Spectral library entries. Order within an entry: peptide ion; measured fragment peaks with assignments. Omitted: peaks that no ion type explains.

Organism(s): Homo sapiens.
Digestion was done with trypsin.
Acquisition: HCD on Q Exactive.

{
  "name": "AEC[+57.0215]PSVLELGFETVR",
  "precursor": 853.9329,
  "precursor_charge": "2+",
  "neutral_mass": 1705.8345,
  "Mz": [133.04,157.10,158.09,167.08,173.09,173.13,175.12,183.11,185.09,201.09,201.12,213.16,231.10,243.13,258.09,266.15,274.19,284.16,290.08,327.11,333.12,343.11,345.12,361.12,375.23,397.24,504.28,526.29,626.26,644.27,651.35,673.87,708.37,744.88,753.88,821.45,950.49,1063.57,1162.65,1249.68,1328.71,1346.73],
  "relInt": [76,4,2,8,10,37,28,7,10,20,27,2,2,4,5,12,2,12,5,10,8,4,8,35,10,4,8,5,13,4,8,10,50,13,12,37,47,84,18,16,5,100],
  "ion": ["immonium C(cam)","int(PS-CO)","y1-NH3","int(PS-H2O)","a2","int(TV-CO)","y1","int(TV-H2O)","int(PS)","b2","int(TV)","int(VL)","int(ET)","int(LE)","int(C[+57.0215]P)","int(PSV-H2O)","y2","int(PSV)","int(EC[+57.0215])","int(C[+57.0215]PS-H2O)","a3","b3-H2O","int(C[+57.0215]PS)","b3","y3","int(PSVL)","y4","int(PSVLE)","b6-H2O","b6","y5","y12^2+","y6","y13-H2O^2+","y13^2+","y7","y8","y9","y10","y11","y12-H2O","y12"]
}
Confidence: 0.99

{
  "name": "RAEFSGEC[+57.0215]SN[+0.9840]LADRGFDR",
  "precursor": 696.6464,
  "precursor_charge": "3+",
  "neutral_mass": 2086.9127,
  "Mz": [133.04,157.11,158.09,175.12,272.13,273.12,290.15,317.16,325.67,357.19,363.10,374.18,374.67,383.18,389.18,418.70,466.24,466.74,475.25,494.24,504.26,523.75,524.25,532.76,591.29,633.31,648.31,656.29,662.29,690.64,690.97,747.35,748.34,777.35,797.85,819.37,866.38,899.88,900.39,930.90,932.46,937.38,948.89,957.41,966.41,996.42,1024.42,1047.48,1122.42,1134.52,1139.44,1252.53,1295.56,1323.56,1438.58],
  "relInt": [6,5,3,49,9,2,11,2,37,6,2,5,5,43,2,5,2,2,100,8,3,2,2,5,4,2,4,5,2,11,28,2,7,16,4,9,4,2,4,2,2,3,3,19,7,2,4,4,5,4,57,3,3,6,8],
  "ion": ["immonium C(cam)","y1-H2O","y1-NH3","y1","y2-H2O","y2-NH3","y2","y5-NH3^2+","y5^2+","b3","int(C[+57.0215]SN[+0.9840])","y6-H2O^2+","y6-NH3^2+","y6^2+","b7^2+","y7^2+","y8-H2O^2+","y8-NH3^2+","y8^2+","y4","b4","y9-H2O^2+","y9-NH3^2+","y9^2+","b5","y5-NH3","b6","y11^2+","b12^2+","parent-H2O^3+","parent-NH3^3+","y6-H2O","y6-NH3","b7","b14^2+","y7-NH3","y15^2+","b16^2+","b16^2+ isotope","y16^2+","y8-NH3","b8","b17-NH3^2+","b17^2+","y17^2+","a9","b9","y9-NH3","b10-NH3","y10-NH3","b10","b11","a12","b12","b13"]
}
Confidence: 0.99

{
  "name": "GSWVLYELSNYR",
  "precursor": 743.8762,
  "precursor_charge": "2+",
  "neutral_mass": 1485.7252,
  "Mz": [136.08,158.09,159.09,173.13,175.12,185.17,201.12,202.08,213.16,215.14,243.13,249.16,250.12,277.15,278.11,293.11,303.15,321.16,331.14,338.18,430.21,452.22,539.26,543.29,652.34,763.37,781.38,944.45,1057.53,1156.60],
  "relInt": [51,5,35,6,27,4,7,4,2,6,3,10,32,7,7,4,85,3,100,8,54,6,18,7,24,2,35,71,99,73],
  "ion": ["immonium Y","y1-NH3","immonium W","int(LS-CO)","y1","int(VL-CO)","int(LS)","int(SN)","int(VL)","int(EL-CO)","int(EL)","int(LY-CO)","int(NY-CO)","int(LY)","int(NY)","int(YE)","a3","y2-NH3","b3","y2","b4","y3","y4","b5","y5","y6-H2O","y6","y7","y8","y9"]
}
Confidence: 0.99